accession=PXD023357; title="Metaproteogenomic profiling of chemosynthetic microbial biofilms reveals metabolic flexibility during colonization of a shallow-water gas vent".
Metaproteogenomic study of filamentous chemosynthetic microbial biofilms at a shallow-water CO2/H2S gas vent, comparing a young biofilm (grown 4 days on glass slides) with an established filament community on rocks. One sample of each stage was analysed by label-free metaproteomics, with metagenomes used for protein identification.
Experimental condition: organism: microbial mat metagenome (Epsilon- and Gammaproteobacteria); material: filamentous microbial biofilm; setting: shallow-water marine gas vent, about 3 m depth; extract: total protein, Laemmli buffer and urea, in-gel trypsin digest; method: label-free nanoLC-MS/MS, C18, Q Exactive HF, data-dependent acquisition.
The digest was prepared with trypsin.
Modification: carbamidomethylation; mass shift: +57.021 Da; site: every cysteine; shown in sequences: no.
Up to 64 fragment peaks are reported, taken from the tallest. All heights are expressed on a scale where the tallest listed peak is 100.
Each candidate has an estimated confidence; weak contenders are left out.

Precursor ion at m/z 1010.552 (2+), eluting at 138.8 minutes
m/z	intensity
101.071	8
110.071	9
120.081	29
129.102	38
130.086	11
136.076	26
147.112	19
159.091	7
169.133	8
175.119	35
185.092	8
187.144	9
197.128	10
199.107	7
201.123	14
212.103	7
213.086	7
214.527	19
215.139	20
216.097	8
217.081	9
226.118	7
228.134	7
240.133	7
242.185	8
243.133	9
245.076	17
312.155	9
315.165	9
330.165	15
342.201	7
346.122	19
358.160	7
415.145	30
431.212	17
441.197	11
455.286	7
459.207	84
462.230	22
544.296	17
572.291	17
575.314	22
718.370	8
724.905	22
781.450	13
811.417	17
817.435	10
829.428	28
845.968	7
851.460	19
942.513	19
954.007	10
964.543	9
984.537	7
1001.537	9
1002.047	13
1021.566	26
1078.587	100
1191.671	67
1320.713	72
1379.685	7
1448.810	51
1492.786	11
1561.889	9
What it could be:
- ITDEIKELGGLYILGTER, likely
- LTDEIKELGGLYIIGTER, unlikely
The sequence fits with Ile and with Leu.
Assigned peaks for the leading candidate: 136.076 (immonium Y); 175.119 (y1); 187.144 (a2); 197.128 (b2-18); 215.139 (b2); 217.081 (internal TD); 228.134 (internal LGG); 242.185 (internal IK); 243.133 (internal EI); 245.076 (internal DE); 312.155 (b3-18); 330.165 (b3); 346.122 (internal TDE); 358.160 (internal DEI); 431.212 (a4); 441.197 (b4-18); 459.207 (b4); 462.230 (y4); 544.296 (a5); 572.291 (b5); 575.314 (y5); 724.905 (y13^2+); 781.450 (y14^2+); 811.417 (b7-18); 829.428 (b7); 845.968 (y15^2+); 851.460 (y7); 942.513 (b8); 954.007 (y17^2+); 964.543 (y8); 1001.537 (precursor-18^2+); 1002.047 (precursor-18^2+ 13C); 1021.566 (y9); 1078.587 (y10); 1191.671 (y11); 1320.713 (y12); 1448.810 (y13); 1561.889 (y14)